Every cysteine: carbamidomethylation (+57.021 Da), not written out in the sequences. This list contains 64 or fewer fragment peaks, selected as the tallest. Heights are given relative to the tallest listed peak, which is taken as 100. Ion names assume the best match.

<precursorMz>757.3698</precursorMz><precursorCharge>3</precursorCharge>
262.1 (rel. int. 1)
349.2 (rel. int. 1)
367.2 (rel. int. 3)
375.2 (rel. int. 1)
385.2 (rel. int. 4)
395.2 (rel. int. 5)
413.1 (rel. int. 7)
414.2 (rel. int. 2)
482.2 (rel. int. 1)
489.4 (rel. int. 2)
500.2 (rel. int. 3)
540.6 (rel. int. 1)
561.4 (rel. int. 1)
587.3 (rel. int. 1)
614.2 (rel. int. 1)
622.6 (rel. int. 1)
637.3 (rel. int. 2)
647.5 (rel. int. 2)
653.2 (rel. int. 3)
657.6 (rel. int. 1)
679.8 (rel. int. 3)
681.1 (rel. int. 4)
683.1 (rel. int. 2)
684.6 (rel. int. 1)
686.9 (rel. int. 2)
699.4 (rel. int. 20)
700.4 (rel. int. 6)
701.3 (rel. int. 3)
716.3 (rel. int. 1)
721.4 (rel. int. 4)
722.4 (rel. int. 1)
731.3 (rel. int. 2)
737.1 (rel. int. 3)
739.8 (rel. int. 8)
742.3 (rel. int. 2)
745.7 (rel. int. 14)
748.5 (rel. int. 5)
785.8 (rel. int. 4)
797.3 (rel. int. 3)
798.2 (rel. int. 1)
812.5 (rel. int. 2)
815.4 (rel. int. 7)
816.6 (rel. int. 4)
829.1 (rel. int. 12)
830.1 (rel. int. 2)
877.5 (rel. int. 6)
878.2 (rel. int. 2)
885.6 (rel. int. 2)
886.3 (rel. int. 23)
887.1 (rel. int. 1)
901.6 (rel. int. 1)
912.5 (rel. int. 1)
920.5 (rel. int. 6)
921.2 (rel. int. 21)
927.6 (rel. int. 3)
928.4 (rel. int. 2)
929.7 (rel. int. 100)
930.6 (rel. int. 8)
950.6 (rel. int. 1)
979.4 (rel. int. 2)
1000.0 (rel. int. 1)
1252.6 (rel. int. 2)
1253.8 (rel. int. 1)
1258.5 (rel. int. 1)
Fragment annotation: none made
Proposed sequence: unassigned
Neutral mass: 2269.088 Da

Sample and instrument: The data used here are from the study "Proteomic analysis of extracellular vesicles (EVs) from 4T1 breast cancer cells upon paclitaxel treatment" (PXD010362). Sample species: Mus musculus. Conditions of this sample: strain: 4T1; material: extracellular vesicles; treatment: vehicle (cremophor); time: 72 h; medium: EV-depleted medium with 5% FBS. Data acquired on LTQ Orbitrap Elite. Low-resolution MS/MS; allow 0.5 m/z on fragment masses.